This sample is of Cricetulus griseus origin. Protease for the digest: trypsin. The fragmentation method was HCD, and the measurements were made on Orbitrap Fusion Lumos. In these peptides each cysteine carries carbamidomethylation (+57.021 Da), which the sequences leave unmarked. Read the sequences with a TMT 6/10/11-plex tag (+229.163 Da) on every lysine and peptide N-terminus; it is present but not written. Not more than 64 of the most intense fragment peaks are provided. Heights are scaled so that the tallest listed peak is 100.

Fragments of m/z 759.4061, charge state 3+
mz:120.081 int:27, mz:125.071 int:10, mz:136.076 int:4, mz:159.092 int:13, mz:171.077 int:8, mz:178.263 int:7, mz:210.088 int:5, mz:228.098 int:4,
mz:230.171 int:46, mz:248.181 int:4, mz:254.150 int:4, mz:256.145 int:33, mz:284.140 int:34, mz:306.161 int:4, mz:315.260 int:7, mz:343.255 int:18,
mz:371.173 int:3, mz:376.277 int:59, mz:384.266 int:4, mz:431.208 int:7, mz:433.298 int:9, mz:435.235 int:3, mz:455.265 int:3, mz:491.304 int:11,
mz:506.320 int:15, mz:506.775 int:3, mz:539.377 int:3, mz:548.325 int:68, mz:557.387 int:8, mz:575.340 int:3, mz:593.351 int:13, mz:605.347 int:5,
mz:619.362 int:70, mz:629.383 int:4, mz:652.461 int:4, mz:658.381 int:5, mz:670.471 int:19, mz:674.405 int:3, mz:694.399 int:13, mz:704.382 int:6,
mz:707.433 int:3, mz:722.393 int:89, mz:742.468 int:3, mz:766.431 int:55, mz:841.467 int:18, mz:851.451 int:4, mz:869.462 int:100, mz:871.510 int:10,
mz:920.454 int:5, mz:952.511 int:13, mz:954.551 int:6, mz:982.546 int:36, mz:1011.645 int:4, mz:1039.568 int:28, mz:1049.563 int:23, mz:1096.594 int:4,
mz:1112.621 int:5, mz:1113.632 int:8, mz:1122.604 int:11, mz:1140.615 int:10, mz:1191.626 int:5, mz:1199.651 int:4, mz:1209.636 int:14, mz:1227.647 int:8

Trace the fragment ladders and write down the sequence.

The precursor at m/z 759.4061, charge 3+, has a neutral mass of 2275.196 Da.

Reading the y ions from the C-terminus, with water plus a proton (19.018) as the start:
y1 376.277: +357.259 = K(+229.16)
y2 491.304: +115.027 = D
y3 548.325: +57.021 = G
y4 619.362: +71.037 = A
y5 766.431: +147.069 = F
y6 952.511: +186.080 = W
y7 1049.563: +97.052 = P
From the last y ion to the intact peptide (MH+): 1226.64 = an open gap

b-ion series, N-terminus onward, starting at 1.007 (a proton):
b1 343.255: +342.248 = L/I with the terminal +229.16
b2 506.320: +163.065 = Y
b3 593.351: +87.031 = S
b4 722.393: +129.042 = E
b5 869.462: +147.069 = F
b6 982.546: +113.084 = L/I
b7 1039.568: +57.022 = G
b8 1140.615: +101.047 = T
b9 1227.647: +87.032 = S

The spectrum is assigned to LYSEFLGTSPWFAGDK, calculated mass 2275.193 Da. Caveat: nothing in these steps tells L from I.

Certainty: 99%
Peak labels: 120.08 [imm. F], 136.08 [imm. Y], 159.09 [imm. W], 230.17 [tag ion], 256.15 [int PW-CO], 284.14 [int PW], 315.26 [a1], 343.26 [b1], 371.17 [int SPW], 376.28 [y1], 431.21 [int PWF], 491.30 [y2], 506.32 [b2], 548.33 [y3], 575.34 [b3-H2O], 593.35 [b3], 619.36 [y4], 694.40 [a4], 704.38 [y11^2], 722.39 [b4], 766.43 [y5], 841.47 [a5], 851.45 [b5-H2O], 869.46 [b5], 952.51 [y6], 954.55 [a6], 982.55 [b6], 1039.57 [b7], 1049.56 [y7], 1112.62 [a8], 1122.60 [b8-H2O], 1140.62 [b8], 1199.65 [a9], 1209.64 [b9-H2O], 1227.65 [b9]
Probable second peptide in the scan: IITIPPFLAYGEEGDGK, charge 3, m/z 760.10; its peaks: 433.30 [y2], 557.39 [b3], 605.35 [y4], 670.47 [b4], 920.45 [y7], 1011.65 [b7]